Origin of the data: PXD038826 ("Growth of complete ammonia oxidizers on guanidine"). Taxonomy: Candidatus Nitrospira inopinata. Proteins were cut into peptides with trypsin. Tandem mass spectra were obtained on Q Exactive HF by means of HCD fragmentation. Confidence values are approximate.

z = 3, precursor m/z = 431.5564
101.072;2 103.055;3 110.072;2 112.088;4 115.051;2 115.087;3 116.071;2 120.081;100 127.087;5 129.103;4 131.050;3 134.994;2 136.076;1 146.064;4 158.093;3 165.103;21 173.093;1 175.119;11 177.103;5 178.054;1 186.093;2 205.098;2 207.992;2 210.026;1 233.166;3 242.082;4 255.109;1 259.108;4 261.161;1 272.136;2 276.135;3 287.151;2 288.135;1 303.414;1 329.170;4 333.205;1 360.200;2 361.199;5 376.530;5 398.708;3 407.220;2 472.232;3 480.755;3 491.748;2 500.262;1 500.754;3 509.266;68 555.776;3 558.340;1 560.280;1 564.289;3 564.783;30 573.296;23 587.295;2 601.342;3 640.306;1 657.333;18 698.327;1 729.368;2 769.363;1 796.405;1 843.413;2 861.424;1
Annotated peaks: 175.119 = y1 +R, 360.200 = y3 +AN, 560.280 = y5 +EA, 657.333 = y6 +P, 329.170 = y6^2, 407.220 = y7^2 +R, 480.755 = y8^2 +F, 509.266 = y9^2 +G, 573.296 = y10^2 +Q, 276.135 = b2 +FQ, 158.093 = y1-17, 272.136 = y2-17, 640.306 = y6-17, 796.405 = y7-17, 398.708 = y7-17^2, 500.262 = y9-18^2, 500.754 = y9-17^2, 564.289 = y10-18^2, 564.783 = y10-17^2, 259.108 = b2-17, 177.103 = GF-28 internal, 205.098 = GF internal, 361.199 = GFR internal, 101.072 = immonium Q, 112.088 = immonium R-17, 120.081 = immonium F
Ranking:
* FQGFRPEAANR: very high
PTMs: none
Elemental formula: C57H85N19O16
Calculated mass: 1291.6422 Da
Share of listed intensity explained: 75%
Cleavages seen: 8 of 10
Taxon: Candidatus Nitrospira
Measured neutral mass: 1291.647 Da